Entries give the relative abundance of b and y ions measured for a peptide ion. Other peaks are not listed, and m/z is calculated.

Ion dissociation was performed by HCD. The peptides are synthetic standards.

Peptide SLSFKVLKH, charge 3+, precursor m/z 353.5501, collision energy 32
156.077   100 (y1)
201.123   8 (b2)
284.172   12 (y2)
288.155   1 (b3)
312.713   6 (y5(2+))
386.247   4 (y6(2+))
397.256   10 (y3)
429.763   7 (y7(2+))
496.324   15 (y4)
624.419   14 (y5)
771.488   1 (y6)
858.520   1 (y7)

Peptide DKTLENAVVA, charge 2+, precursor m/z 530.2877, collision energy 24
189.123   55 (y2)
244.129   2 (b2)
288.192   1 (y3)
345.177   1 (b3)
351.177   1 (b6(2+))
359.229   1 (y4)
386.695   25 (b7(2+))
436.230   29 (b8(2+))
458.261   2 (b4)
473.272   1 (y5)
485.764   11 (b9(2+))
587.304   3 (b5)
602.314   1 (y6)
701.346   4 (b6)
772.384   40 (b7)
871.452   100 (b8)
970.520   8 (b9)

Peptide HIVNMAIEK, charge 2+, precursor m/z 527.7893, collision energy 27
147.113   24 (y1)
251.150   56 (b2)
276.155   13 (y2)
333.673   6 (b6(2+))
389.239   4 (y3)
464.262   4 (b4)
595.302   5 (b5)
666.339   23 (b6)
779.423   16 (b7)
804.428   100 (y7)
908.466   9 (b8)
917.512   29 (y8)

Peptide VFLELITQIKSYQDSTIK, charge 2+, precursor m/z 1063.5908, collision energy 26
247.144   14 (b2)
260.197   17 (y2)
448.277   60 (y4)
489.271   19 (b4)
563.304   11 (y5)
602.355   88 (b5)
706.375   10 (y12(2+))
715.439   51 (b6)
762.917   15 (y13(2+))
819.459   42 (y14(2+))
854.425   17 (y7)
883.980   16 (y15(2+))
940.522   48 (y16(2+))
941.457   100 (y8)
944.545   44 (b8)
1014.057   13 (y17(2+))
1057.629   55 (b9)
1069.552   92 (y9)
1182.636   62 (y10)
1272.756   14 (b11)
1411.743   89 (y12)

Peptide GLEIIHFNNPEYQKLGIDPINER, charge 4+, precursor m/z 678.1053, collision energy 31
171.113   40 (b2)
175.119   10 (y1)
300.155   19 (b3)
304.162   2 (y2)
314.674   18 (y5(2+))
372.188   7 (y6(2+))
413.239   5 (b4)
418.204   19 (y3)
513.783   3 (y9(2+))
519.772   3 (b9(2+))
531.289   8 (y4)
557.962   31 (y14(3+))
568.298   3 (b10(2+))
577.830   14 (y10(2+))
628.341   100 (y5)
641.859   5 (y11(2+))
663.382   5 (b6)
723.391   36 (y12(2+))
728.699   13 (y18(3+))
743.368   23 (y6)
766.394   8 (y19(3+))
787.912   8 (y13(2+))
804.089   10 (y20(3+))
810.451   6 (b7)
836.439   27 (y14(2+))
842.428   9 (b14(2+))
847.103   20 (y21(3+))
856.452   9 (y7)
893.460   5 (y15(2+))
913.474   40 (y8)
924.494   10 (b8)
927.481   3 (b16(2+))
950.482   4 (y16(2+))
1024.016   6 (y17(2+))
1026.558   24 (y9)
1038.537   18 (b9)
1092.545   3 (y18(2+))
1154.653   7 (y10)

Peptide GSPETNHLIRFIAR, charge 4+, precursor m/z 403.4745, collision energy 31
145.061   24 (b2)
175.119   21 (y1)
246.156   7 (y2)
331.708   5 (y5(2+))
342.550   14 (y8(3+))
359.240   4 (y3)
380.565   3 (y9(3+))
388.250   48 (y6(2+))
414.247   8 (y10(3+))
444.793   69 (y7(2+))
457.261   14 (y11(3+))
489.612   33 (y12(3+))
506.309   10 (y4)
513.322   29 (y8(2+))
570.343   31 (y9(2+))
620.867   100 (y10(2+))
685.389   95 (y11(2+))

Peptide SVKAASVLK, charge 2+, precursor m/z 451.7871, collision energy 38
147.113   82 (y1)
187.108   29 (b2)
260.197   60 (y2)
315.203   4 (b3)
322.192   3 (b7(2+))
358.737   20 (y7(2+))
386.240   17 (b4)
408.271   3 (y8(2+))
446.297   23 (y4)
457.277   49 (b5)
517.334   35 (y5)
544.309   15 (b6)
588.372   100 (y6)
643.377   8 (b7)
716.466   63 (y7)

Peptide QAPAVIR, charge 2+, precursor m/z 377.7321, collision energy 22
175.119   3 (y1)
200.103   13 (b2)
278.184   100 (y5(2+))
288.203   16 (y2)
297.156   1 (b3)
313.703   1 (y6(2+))
387.271   9 (y3)
458.309   10 (y4)
555.361   79 (y5)
626.398   2 (y6)

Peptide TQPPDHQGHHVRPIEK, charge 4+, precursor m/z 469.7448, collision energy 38
147.113   48 (y1)
230.114   97 (b2)
276.155   18 (y2)
439.764   36 (y7(2+))
486.292   15 (y4)
517.271   31 (y13(3+))
536.804   24 (y9(2+))
549.622   55 (y14(3+))
592.308   34 (y15(3+))
642.393   27 (y5)
669.363   97 (y11(2+))
726.876   28 (y12(2+))
741.462   51 (y6)
775.403   100 (y13(2+))
878.521   51 (y7)
1015.580   14 (y8)
1072.601   39 (y9)

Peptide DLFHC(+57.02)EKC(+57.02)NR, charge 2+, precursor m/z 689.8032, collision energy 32
175.119   16 (y1)
229.118   27 (b2)
433.684   5 (y6(2+))
449.193   6 (y3)
502.213   100 (y7(2+))
513.246   9 (b4)
575.748   47 (y8(2+))
577.287   24 (y4)
632.290   24 (y9(2+))
706.330   21 (y5)
866.361   88 (y6)
1003.420   52 (y7)
1150.488   9 (y8)

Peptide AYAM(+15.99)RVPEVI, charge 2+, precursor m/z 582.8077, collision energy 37
132.102   46 (y1)
231.170   34 (y2)
235.108   44 (b2)
306.145   13 (b3)
354.679   9 (b6(2+))
403.205   5 (b7(2+))
453.180   2 (b4)
457.266   18 (y4)
467.726   6 (b8(2+))
609.281   55 (b5)
708.350   38 (b6)
712.435   13 (y6)
859.471   9 (y7)
930.508   28 (y8)
934.445   100 (b8)
1033.514   8 (b9)